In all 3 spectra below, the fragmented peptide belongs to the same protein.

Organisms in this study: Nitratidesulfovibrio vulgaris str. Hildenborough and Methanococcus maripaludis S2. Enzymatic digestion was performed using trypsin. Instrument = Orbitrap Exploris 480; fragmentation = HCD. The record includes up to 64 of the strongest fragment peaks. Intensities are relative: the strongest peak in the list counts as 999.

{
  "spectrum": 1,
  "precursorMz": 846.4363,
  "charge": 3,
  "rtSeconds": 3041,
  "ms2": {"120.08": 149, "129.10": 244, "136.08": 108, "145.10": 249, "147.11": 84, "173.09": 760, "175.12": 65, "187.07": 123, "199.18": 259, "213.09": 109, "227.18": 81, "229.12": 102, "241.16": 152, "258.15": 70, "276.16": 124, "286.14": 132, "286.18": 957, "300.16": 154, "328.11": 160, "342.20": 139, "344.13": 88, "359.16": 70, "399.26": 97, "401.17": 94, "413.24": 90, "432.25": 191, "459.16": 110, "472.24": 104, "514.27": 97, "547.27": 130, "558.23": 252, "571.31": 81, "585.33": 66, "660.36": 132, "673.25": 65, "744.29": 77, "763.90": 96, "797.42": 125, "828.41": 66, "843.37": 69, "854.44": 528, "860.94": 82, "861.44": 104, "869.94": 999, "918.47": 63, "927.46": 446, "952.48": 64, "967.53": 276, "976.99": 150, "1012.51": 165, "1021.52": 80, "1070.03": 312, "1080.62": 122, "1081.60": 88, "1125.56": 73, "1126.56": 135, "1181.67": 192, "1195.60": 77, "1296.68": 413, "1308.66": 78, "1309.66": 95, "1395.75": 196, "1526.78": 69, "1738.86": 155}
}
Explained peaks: 147.11 -> y1, 276.16 -> y2, 432.25 -> y4, 547.27 -> y5, 660.36 -> y6, 797.42 -> y7, 854.44 -> y8, 967.53 -> y9, 1080.62 -> y10, 1181.67 -> y11, 1296.68 -> y12, 1395.75 -> y13, 1526.78 -> y14, 763.90 -> y14 2+, 1738.86 -> y16, 869.94 -> y16 2+, 927.46 -> y17 2+, 976.99 -> y18 2+, 1012.51 -> y19 2+, 1070.03 -> y20 2+, 1126.56 -> y21 2+, 173.09 -> b2, 286.18 -> b3, 399.26 -> b4, 585.33 -> b6, 129.10 -> y1-H2O, 258.15 -> y2-H2O, 860.94 -> y16-H2O 2+, 861.44 -> y16-NH3 2+, 145.10 -> a2, 187.07 -> int DA, 199.18 -> int LI-CO, 213.09 -> int DP, 227.18 -> int LI, 229.12 -> int ID, 286.14 -> int DAV, 300.16 -> int IDA, 328.11 -> int DPD, 342.20 -> int LID, 344.13 -> int PDM, 401.17 -> int DAVD, 413.24 -> int ALID, 459.16 -> int DPDM, 558.23 -> int PDMVD
Possible peptides:
#1 TALIDAVDPDMVDTLLGHLDGVEK (prob. 99%)

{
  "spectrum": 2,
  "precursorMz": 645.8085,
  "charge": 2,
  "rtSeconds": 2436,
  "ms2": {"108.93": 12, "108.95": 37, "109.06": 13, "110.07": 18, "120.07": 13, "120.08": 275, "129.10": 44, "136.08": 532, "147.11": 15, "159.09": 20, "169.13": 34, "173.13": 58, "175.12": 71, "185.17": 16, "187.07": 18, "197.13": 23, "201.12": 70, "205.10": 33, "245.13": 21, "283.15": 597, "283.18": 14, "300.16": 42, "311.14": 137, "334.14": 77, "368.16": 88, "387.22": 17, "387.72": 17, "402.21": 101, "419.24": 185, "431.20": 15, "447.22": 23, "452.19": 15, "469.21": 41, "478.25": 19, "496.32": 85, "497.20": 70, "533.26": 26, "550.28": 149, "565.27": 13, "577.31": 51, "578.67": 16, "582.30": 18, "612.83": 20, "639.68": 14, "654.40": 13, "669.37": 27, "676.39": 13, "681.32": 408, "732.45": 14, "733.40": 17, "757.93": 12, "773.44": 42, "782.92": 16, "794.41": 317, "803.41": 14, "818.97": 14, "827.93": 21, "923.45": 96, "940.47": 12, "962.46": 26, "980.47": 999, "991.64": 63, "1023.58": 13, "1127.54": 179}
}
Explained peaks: 175.12 -> y1, 419.24 -> y3, 550.28 -> y4, 681.32 -> y5, 794.41 -> y6, 923.45 -> y7, 980.47 -> y8, 1127.54 -> y9, 311.14 -> b2, 368.16 -> b3, 497.20 -> b4, 402.21 -> y3-NH3, 962.46 -> y8-H2O, 283.15 -> a2, 469.21 -> a4, 187.07 -> int GE, 205.10 -> int FG, 245.13 -> int IM, 300.16 -> int GEI, 334.14 -> int FGE, 431.20 -> int GEIM, 447.22 -> int FGEI, 120.08 -> immonium F, 136.08 -> immonium Y
Possible peptides:
#1 YFGEIMMPFR (prob. 99%)

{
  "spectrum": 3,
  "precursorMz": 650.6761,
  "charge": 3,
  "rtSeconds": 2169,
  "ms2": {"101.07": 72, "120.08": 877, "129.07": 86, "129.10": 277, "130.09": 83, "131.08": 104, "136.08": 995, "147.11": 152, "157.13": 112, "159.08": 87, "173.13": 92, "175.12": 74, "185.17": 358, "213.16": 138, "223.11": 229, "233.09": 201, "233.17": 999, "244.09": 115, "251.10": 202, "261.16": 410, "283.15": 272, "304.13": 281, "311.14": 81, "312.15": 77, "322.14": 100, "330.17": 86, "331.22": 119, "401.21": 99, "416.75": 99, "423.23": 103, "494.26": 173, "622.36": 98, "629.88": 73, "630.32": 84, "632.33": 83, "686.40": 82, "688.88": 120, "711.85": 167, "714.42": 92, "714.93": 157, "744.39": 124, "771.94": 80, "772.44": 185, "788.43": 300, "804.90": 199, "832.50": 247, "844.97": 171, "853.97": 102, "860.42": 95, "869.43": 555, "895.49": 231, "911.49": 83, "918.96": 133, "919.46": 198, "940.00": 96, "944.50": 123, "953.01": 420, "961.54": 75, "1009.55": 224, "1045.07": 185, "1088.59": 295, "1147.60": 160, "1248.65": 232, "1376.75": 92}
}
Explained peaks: 175.12 -> y1, 331.22 -> y2, 632.33 -> y4, 630.32 -> y10 2+, 711.85 -> y11 2+, 804.90 -> y13 2+, 869.43 -> y14 2+, 918.96 -> y15 2+, 213.16 -> b2, 860.42 -> y14-H2O 2+, 185.17 -> a2, 136.08 -> immonium Y, 919.46 -> y15 2+ 13C
Possible peptides:
#1 IVESVYWVGAVDWDRR (prob. 90%)
Likely co-fragmented peptide: IFYSALDTLAQKTGEEPLKAFEK, 4+, precursor 650.60. Ions: 147.11 -> y1, 261.16 -> b2, 423.23 -> y3, 494.26 -> y4, 622.36 -> y5, 832.50 -> y7, 961.54 -> y8, 1147.60 -> y10, 1248.65 -> y11, 1376.75 -> y12

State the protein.
Metallo-beta-lactamase family protein (DVU_2014, Q72AI0, Nitratidesulfovibrio vulgaris).

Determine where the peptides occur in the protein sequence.
IVESVYWVGAVDWDRR (4-19), TALIDAVDPDMVDTLLGHLDGVEK (44-67), YFGEIMMPFR (187-196).

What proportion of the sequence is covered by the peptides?
Covered: 50 of 391 residues = 13%.